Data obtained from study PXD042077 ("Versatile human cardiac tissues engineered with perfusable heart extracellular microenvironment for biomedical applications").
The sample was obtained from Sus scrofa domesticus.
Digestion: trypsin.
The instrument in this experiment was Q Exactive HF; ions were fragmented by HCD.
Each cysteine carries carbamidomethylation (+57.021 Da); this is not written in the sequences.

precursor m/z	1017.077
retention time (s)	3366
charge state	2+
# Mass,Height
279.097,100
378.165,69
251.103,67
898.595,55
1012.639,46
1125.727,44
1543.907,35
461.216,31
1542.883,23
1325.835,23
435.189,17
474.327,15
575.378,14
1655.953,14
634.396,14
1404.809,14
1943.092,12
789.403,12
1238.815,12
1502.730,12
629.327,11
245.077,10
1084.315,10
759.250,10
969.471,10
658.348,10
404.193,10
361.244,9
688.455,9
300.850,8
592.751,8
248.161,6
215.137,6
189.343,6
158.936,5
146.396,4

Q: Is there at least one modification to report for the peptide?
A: No, none.

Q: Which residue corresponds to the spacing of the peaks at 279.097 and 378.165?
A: Gap 99.068: valine (V), residue mass 99.068.

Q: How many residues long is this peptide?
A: A total of 18 residues.

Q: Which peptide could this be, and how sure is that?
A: DYVLGCSILNPLLTLLTK - high, 99%

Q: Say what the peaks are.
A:
ion	m/z
internal LT	215.14
y2	248.16
a2	251.10
b2	279.10
y3	361.24
b3	378.17
y4	474.33
y5	575.38
y6	688.46
y8	898.60
y9	1012.64
y10	1125.73
y11	1238.82
y12	1325.84
y14	1542.88
y15	1655.95

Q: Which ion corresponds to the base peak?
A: At m/z 279.097: b2, corresponding to the first 2 residues (DY), charge 1+.

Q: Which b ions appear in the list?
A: b2 and b3.

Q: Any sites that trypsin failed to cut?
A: None.

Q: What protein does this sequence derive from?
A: Importin subunit alpha (KPNA6, A0A8D1W9U8), residues 203 to 220; the same sequence is also encoded elsewhere (other genes: 2).